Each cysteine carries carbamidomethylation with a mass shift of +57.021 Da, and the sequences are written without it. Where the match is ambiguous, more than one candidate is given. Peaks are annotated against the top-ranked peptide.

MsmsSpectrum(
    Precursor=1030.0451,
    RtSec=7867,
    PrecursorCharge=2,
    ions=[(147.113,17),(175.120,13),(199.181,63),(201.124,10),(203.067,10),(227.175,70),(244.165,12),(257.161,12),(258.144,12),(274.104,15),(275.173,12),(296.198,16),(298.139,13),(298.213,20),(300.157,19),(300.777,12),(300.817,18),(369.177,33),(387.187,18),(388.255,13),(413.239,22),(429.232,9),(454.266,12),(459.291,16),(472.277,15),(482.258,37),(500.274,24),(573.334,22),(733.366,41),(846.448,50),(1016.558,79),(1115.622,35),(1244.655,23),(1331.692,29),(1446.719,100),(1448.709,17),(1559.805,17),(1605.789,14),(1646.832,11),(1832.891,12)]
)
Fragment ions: 147.113 = y(1) | 199.181 = a(2) | 201.124 = int(SI) | 203.067 = int(DS) | 227.175 = b(2) | 257.161 = y(2)-H2O | 258.144 = y(2)-NH3 | 274.104 = int(ADS) | 275.173 = y(2) | 298.213 = b(3) | 300.157 = int(LAD) | 387.187 = int(LADS) | 388.255 = y(3) | 413.239 = b(4) | 459.291 = y(4) | 472.277 = a(5) | 482.258 = b(5)-H2O | 500.274 = b(5) | 573.334 = y(5) | 733.366 = y(6) | 846.448 = y(7) | 1016.558 = y(9) | 1115.622 = y(10) | 1244.655 = y(11) | 1331.692 = y(12) | 1446.719 = y(13) | 1559.805 = y(14) | 1646.832 = y(15) | 1832.891 = y(17)
Match: ILADSIN[+0.9840]SEVGILCNALQK (confidence 99%)
Modified residues: deamidation on N7
Protein: Phenylalanine-4-hydroxylase (Pah, P04176)
Protein positions: 432-450
Organism: Rattus norvegicus
Observed mass: 2058.076 Da
Order not shown by the fragments: G11-I12

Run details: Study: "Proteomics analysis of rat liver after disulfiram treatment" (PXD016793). Sample: Rattus norvegicus. The study asks how long-term dietary disulfiram changes the liver proteome in relation to its anti-obesity effects. Male Sprague-Dawley rats were fed standard diet alone or supplemented with a low or high dose of disulfiram for 12 weeks (8 per group). Livers were analysed by label-free proteomics. Conditions of this sample: strain: Sprague-Dawley; material: liver; treatment: disulfiram; dose: 100 mg/kg body weight; medium: standard diet; time: 12 weeks. The sample was digested using trypsin. Spectra were recorded on Q Exactive using HCD fragmentation.